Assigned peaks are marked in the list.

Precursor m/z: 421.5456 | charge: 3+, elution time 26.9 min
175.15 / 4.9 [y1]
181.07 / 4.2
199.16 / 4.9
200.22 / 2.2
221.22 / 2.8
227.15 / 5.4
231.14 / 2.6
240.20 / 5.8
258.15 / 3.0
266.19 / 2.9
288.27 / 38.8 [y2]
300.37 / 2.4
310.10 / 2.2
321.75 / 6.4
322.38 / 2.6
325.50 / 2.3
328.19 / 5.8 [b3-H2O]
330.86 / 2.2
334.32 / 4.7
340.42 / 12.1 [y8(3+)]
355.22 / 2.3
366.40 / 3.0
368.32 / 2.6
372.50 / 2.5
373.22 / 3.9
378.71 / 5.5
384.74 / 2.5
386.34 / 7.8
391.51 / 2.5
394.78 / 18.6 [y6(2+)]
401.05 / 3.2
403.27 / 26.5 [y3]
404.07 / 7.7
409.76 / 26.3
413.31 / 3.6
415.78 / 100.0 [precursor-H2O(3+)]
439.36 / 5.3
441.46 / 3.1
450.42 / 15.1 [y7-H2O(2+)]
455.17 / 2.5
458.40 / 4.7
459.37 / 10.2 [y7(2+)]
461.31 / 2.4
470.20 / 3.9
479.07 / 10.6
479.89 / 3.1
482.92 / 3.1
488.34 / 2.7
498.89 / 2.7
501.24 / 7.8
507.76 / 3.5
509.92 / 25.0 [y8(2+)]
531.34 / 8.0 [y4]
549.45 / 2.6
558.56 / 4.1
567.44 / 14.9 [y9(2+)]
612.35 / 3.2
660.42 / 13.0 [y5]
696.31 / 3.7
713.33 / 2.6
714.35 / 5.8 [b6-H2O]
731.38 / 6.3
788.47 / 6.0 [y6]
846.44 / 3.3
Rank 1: EDTEKEKDLR, secure, 99%
Theoretical neutral mass: 1261.6150 Da; Mass error: -0.0 ppm; Share of listed intensity explained: 59%; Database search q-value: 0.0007

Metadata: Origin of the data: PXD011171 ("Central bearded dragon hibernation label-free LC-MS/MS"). The sample derives from Pogona vitticeps. Digestion of the proteins employed trypsin. The instrument used was Orbitrap Fusion Lumos. Fragments were measured at unit resolution, so match them within 0.5 m/z.